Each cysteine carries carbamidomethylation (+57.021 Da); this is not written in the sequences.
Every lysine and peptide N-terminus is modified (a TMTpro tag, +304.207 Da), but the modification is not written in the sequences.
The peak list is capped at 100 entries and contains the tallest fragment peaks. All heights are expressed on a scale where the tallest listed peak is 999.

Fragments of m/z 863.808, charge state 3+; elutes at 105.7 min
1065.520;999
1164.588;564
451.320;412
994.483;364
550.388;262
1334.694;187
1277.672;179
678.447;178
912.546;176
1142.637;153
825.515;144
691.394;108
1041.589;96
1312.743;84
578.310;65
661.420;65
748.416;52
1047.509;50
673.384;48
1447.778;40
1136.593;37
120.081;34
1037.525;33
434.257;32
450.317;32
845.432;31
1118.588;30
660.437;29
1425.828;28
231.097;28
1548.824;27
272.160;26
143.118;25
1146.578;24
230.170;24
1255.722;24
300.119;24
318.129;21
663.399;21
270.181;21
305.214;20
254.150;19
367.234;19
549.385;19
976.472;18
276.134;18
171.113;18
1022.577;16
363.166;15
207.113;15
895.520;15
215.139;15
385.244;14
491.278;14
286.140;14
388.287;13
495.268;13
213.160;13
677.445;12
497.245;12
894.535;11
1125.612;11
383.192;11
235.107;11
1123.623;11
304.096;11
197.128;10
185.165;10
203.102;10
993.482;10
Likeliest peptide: EGSIGDMAVLGITESFQVK
Chance of being right: 99%
Could also be: nothing close
Modified residues: only the fixed ones | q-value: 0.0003 | From protein: T-complex protein 1 subunit beta (Cct2, Q5XIM9) | Species: Rattus norvegicus | Observed mass: 2588.402 Da
Fragment assignments:
451.32: y1
550.39: y2
678.45: y3
825.52: y4
912.55: y5
1041.59: y6
1142.64: y7
1255.72: y8
1312.74: y9
1425.83: y10
434.26: b1
491.28: b2
578.31: b3
691.39: b4
748.42: b5
994.48: b7
1065.52: b8
1164.59: b9
1277.67: b10
1334.69: b11
1447.78: b12
1548.82: b13
660.44: y3-H2O
661.42: y3-NH3
894.54: y5-H2O
895.52: y5-NH3
1125.61: y7-NH3
673.38: b4-H2O
845.43: b6-H2O
976.47: b7-H2O
1047.51: b8-H2O
1146.58: b9-H2O
663.40: a4
1037.53: a8
1136.59: a9
143.12: int(IG-CO)
171.11: int(IG)
185.17: int(VL-CO)
197.13: int(IT-H2O)
203.10: int(TE-CO)
207.11: int(SF-CO)
213.16: int(VL)
215.14: int(IT)
231.10: int(TE)
235.11: int(SF)
254.15: int(GIT-H2O)
270.18: int(VLG)
272.16: int(GIT)
276.13: int(FQ)
286.14: int(IGD)
300.12: int(TES-H2O)
304.10: int(GDM)
318.13: int(TES)
363.17: int(SFQ)
385.24: int(LGIT)
120.08: Imm-F
305.21: whole tag

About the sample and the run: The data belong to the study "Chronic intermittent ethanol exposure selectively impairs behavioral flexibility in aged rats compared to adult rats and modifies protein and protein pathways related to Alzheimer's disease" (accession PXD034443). Sample: Rattus norvegicus. Sample conditions: material: hippocampus; time: young adult (8 weeks old at start); tmt mix: ethanol gavage and water gavage rats; fraction: 4. enzyme=trypsin. Measurements were performed with Q Exactive HF as the instrument.